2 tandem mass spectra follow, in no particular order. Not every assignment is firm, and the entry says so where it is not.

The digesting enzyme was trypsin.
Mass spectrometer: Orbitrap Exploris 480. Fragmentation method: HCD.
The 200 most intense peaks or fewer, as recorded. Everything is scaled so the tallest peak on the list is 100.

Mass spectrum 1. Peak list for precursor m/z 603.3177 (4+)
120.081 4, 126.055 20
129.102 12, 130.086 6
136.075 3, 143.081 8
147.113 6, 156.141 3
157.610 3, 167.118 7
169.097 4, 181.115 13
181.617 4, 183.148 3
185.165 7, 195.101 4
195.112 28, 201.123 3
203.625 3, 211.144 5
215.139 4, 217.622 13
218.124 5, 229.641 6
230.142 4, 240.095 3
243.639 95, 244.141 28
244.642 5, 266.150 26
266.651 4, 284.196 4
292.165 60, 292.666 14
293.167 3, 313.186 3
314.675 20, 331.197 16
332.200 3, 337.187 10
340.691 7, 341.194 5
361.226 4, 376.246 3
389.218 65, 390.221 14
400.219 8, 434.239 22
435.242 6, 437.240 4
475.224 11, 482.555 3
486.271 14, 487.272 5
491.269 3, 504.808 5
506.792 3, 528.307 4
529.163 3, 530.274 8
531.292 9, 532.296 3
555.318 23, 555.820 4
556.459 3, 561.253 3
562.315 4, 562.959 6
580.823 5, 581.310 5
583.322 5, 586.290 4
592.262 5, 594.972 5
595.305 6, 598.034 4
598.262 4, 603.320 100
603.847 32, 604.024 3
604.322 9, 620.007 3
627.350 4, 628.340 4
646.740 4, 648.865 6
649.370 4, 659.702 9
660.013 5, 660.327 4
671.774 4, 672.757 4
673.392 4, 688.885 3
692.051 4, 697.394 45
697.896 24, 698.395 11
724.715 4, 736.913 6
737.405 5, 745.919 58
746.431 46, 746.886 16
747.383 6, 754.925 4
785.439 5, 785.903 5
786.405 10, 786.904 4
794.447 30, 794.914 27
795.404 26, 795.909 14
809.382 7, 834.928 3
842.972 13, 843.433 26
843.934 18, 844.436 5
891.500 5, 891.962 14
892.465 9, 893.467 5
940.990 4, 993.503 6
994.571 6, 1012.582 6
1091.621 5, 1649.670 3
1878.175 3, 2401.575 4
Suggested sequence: AAPPPPPPPPPLESSPRVKS(+79.97)PSK
Estimated confidence: 80%
Close rivals: AAPPPPPPPPPLES(+79.97)SPRVKSPSK (prob. 10%); AAPPPPPPPPPLESS(+79.97)PRVKSPSK (prob. 5%)
Identified fragments, assuming the first:
147.11,y1
331.20,y3
794.91,y14²⁺
530.27,y14³⁺
843.43,y15²⁺
891.96,y16²⁺
594.97,y16³⁺
143.08,b2
337.19,b4
434.24,b5
531.29,b6
628.34,b7
129.10,y1-H2O
130.09,y1-NH3
313.19,y3-H2O
400.22,y4-H3PO4
648.87,y12-H3PO4²⁺
697.39,y13-H3PO4²⁺
745.92,y14-H3PO4²⁺
785.90,y14-H2O²⁺
794.45,y15-H3PO4²⁺
842.97,y16-H3PO4²⁺
891.50,y17-H3PO4²⁺
603.32,precursor⁴⁺
266.15,int. APP
292.17,int. PPP
341.19,int. SPR
389.22,int. PPPP
437.24,int. PPLE
486.27,int. PPPPP
583.32,int. PPPPPP
293.17,int. PPP iso1
332.20,y3 iso1
390.22,int. PPPP iso1
435.24,b5 iso1
487.27,int. PPPPP iso1
532.30,b6 iso1
595.31,y16³⁺ iso1
649.37,y12-H3PO4²⁺ iso1
697.90,y13-H3PO4²⁺ iso1
698.40,y13-H3PO4²⁺ iso2
843.93,y15²⁺ iso1
844.44,y15²⁺ iso2
892.47,y16²⁺ iso1

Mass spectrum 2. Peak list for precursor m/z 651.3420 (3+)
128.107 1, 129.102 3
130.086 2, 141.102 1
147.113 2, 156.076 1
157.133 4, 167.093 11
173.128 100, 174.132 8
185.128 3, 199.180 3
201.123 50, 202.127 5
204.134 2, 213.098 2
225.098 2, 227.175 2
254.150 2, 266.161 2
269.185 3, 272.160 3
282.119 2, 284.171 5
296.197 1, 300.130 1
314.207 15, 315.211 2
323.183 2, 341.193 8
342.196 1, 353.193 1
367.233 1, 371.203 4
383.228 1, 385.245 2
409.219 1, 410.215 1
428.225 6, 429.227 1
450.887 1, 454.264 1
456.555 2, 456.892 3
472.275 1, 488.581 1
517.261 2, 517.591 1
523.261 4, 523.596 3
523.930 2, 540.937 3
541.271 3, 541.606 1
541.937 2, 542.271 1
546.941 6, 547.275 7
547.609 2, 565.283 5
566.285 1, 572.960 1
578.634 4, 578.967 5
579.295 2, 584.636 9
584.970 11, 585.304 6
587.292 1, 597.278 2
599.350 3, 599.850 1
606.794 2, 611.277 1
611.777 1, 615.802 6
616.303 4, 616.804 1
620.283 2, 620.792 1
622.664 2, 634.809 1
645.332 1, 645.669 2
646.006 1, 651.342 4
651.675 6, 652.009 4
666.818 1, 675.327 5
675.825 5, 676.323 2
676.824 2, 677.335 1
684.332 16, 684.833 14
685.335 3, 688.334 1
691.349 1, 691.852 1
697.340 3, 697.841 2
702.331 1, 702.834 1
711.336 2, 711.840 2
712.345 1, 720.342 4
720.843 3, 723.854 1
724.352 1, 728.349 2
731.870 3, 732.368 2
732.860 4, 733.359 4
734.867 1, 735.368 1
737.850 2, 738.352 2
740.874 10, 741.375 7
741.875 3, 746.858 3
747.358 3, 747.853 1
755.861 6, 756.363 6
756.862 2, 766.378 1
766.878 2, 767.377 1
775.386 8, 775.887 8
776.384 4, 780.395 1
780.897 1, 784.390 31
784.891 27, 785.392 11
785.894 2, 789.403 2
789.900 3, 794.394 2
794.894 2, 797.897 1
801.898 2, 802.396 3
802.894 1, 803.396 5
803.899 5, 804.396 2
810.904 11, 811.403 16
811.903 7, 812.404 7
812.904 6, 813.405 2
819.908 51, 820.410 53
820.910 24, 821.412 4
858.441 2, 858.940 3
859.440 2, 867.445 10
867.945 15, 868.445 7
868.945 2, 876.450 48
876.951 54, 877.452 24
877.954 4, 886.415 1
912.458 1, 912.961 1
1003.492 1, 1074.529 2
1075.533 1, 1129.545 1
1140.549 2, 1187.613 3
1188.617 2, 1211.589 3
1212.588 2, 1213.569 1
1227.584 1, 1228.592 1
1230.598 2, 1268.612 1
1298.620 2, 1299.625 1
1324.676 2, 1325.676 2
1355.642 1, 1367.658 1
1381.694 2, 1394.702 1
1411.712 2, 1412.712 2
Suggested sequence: SLLASLHTSRSAYHSH(+57.02)K
Estimated confidence: 65%
Close rivals: SLLASLHTSRSAYH(+57.02)SHK (prob. 5%)
Identified fragments, assuming the first:
147.11,y1
341.19,y2
428.23,y3
565.28,y4
728.35,y5
886.42,y7
1129.55,y9
1230.60,y10
615.80,y10²⁺
1367.66,y11
684.33,y11²⁺
740.87,y12²⁺
784.39,y13²⁺
819.91,y14²⁺
546.94,y14³⁺
876.45,y15²⁺
584.64,y15³⁺
201.12,b2
314.21,b3
385.25,b4
472.28,b5
129.10,y1-H2O
130.09,y1-NH3
323.18,y2-H2O
410.22,y3-H2O
547.28,y4-H2O
1213.57,y10-NH3
606.79,y10-H2O²⁺
675.33,y11-H2O²⁺
731.87,y12-H2O²⁺
775.39,y13-H2O²⁺
810.90,y14-H2O²⁺
867.45,y15-H2O²⁺
867.95,y15-NH3²⁺
296.20,b3-H2O
367.23,b4-H2O
454.26,b5-H2O
797.90,b15-NH3²⁺
173.13,a2
645.33,precursor-H2O³⁺
645.67,precursor-NH3³⁺
651.34,precursor³⁺
157.13,int. LA-CO
185.13,int. LA
199.18,int. LL-CO
225.10,int. HS
227.18,int. LL
254.15,int. LAS-H2O
272.16,int. LAS
282.12,int. SH(+57.02)
409.22,int. ASLH
174.13,a2 iso1
202.13,b2 iso1
315.21,b3 iso1
342.20,y2 iso1
429.23,y3 iso1
566.29,y4 iso1
584.97,y15³⁺ iso1
585.30,y15³⁺ iso2
616.30,y10²⁺ iso1
616.80,y10²⁺ iso2
646.01,precursor-NH3³⁺ iso1
651.68,precursor³⁺ iso1
652.01,precursor³⁺ iso2
675.83,y11-H2O²⁺ iso1
676.32,y11-H2O²⁺ iso2
676.82,y11-H2O²⁺ iso3
684.83,y11²⁺ iso1
685.34,y11²⁺ iso2
732.37,y12-H2O²⁺ iso1
741.38,y12²⁺ iso1
741.88,y12²⁺ iso2
775.89,y13-H2O²⁺ iso1
776.38,y13-H2O²⁺ iso2
784.89,y13²⁺ iso1
785.39,y13²⁺ iso2
785.89,y13²⁺ iso3
811.40,y14-H2O²⁺ iso1
811.90,y14-H2O²⁺ iso2
812.40,y14-H2O²⁺ iso3
820.41,y14²⁺ iso1
820.91,y14²⁺ iso2
821.41,y14²⁺ iso3
868.45,y15-NH3²⁺ iso1
868.95,y15-NH3²⁺ iso2
876.95,y15²⁺ iso1
877.45,y15²⁺ iso2
877.95,y15²⁺ iso3